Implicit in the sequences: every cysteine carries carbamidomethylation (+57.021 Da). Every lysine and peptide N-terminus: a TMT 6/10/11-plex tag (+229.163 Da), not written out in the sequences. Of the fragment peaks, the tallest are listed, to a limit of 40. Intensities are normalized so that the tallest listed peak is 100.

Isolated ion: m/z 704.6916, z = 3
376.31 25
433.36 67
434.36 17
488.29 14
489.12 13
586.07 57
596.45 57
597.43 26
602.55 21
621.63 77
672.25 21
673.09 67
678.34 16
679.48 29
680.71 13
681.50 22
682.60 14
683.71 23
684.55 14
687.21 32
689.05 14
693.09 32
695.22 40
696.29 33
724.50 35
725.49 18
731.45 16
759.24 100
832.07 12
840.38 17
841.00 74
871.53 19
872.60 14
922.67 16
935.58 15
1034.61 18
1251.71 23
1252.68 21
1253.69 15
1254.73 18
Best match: HDAEVQNM[Oxidation]AFQYGK, probability 0.99
Elemental formula: C87[13C]8H144N22[15N]2O28S
Mass error: +0.9 ppm
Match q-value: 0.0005
Order not shown by the fragments: H1-Q6, N7-M8
Peaks accounted for: 376.31 y1, 433.36 y2, 434.36 y2 iso1, 586.07 b8++, 596.45 y3, 597.43 y3 iso1, 602.55 y8++, 621.63 b9++, 695.22 b10++, 724.50 y4, 725.49 y4 iso1, 759.24 b11++, 840.38 b12++, 871.53 y5

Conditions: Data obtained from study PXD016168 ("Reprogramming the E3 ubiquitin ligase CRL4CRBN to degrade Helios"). Organism of origin: Homo sapiens. For digestion, trypsin was used. MS/MS on Orbitrap Fusion Lumos, fragmentation by CID. The fragment scans are low resolution (about ±0.5 m/z).